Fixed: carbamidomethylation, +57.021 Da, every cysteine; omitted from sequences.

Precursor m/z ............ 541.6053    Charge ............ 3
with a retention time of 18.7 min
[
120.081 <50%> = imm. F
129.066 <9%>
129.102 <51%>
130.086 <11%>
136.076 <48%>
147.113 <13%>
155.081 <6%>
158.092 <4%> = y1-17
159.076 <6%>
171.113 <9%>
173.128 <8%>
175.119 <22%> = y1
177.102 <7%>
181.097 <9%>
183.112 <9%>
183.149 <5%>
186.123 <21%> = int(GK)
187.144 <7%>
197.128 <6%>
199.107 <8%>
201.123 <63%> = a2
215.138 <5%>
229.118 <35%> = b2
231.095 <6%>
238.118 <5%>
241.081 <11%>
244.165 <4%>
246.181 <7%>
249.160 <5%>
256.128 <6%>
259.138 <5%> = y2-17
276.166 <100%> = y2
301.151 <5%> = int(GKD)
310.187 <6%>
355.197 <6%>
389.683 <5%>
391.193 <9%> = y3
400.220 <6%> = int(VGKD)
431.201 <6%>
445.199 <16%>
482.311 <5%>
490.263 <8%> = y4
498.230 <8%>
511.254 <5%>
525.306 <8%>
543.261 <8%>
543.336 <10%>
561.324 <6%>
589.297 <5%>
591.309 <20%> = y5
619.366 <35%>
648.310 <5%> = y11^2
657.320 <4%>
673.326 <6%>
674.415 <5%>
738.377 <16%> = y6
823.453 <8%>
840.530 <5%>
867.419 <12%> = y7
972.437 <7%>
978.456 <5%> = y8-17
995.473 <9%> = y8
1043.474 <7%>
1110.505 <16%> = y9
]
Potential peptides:
1) VEVGKDQEFTVDTR (prob. 99%)
Modifications: none
Elemental formula: C69H111N19O26
Monoisotopic mass: 1621.7948 Da
Precursor mass error: -0.4 ppm
Bond coverage: 11 of 13
Neutral mass: 1621.794 Da
Order taken from the database: V1-E2, G4-K5

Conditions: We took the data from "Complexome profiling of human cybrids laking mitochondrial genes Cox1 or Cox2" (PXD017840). The material is from Homo sapiens. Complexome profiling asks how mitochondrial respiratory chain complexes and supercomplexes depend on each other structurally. The sample: run type: fraction series; strain: 143B osteosarcoma-derived cybrid; genotype: lacking mitochondrial MT-CO1 (Cox1); extract: blue-native gel slice, in-gel tryptic digest; fraction: 30. Protein digestion was performed with trypsin. MS instrument: Q Exactive | fragmentation: HCD.